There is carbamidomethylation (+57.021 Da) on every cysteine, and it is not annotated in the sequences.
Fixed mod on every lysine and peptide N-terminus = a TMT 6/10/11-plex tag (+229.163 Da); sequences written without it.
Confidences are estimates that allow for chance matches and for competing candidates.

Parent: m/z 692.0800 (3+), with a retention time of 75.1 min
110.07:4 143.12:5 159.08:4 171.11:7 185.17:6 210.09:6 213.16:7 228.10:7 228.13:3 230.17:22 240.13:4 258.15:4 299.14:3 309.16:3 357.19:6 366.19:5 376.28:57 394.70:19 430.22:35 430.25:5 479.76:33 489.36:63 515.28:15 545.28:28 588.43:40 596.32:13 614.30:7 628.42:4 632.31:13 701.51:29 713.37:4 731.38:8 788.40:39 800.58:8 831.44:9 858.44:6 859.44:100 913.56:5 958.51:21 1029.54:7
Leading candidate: AEN[Deamidated]SVGAVASSAVLVIK
Certainty: 0.99
Theoretical neutral mass: 2073.2087 Da
Error: +4.6 ppm
Share of listed intensity explained: 75%
Bond coverage: 13 of 16
Protein match: Titin (Ttn, A2ASS6)
Taxon: Mus musculus
Measured neutral mass: 2073.218 Da
Order taken from the database: A1-E2, S10-A12
Marked peaks:
m/z 376.28: y1
m/z 489.36: y2
m/z 588.43: y3
m/z 701.51: y4
m/z 800.58: y5
m/z 430.25: b2
m/z 545.28: b3
m/z 632.31: b4
m/z 731.38: b5
m/z 788.40: b6
m/z 859.44: b7
m/z 958.51: b8
m/z 1029.54: b9
m/z 614.30: b4-H2O
m/z 713.37: b5-H2O
m/z 831.44: a7
m/z 143.12: internal-AV-CO
m/z 159.08: internal-AS
m/z 171.11: internal-AV
m/z 185.17: internal-VL-CO
m/z 213.16: internal-VL
m/z 228.13: internal-VGA
m/z 240.13: internal-VAS-H2O
m/z 258.15: internal-VAS
m/z 230.17: tag ion

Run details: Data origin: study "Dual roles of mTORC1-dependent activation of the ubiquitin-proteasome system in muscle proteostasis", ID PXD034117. Sample species: Mus musculus. Sample details: material: skeletal muscle. Digestion of the proteins employed trypsin. Mass spectrometer used: Q Exactive HF.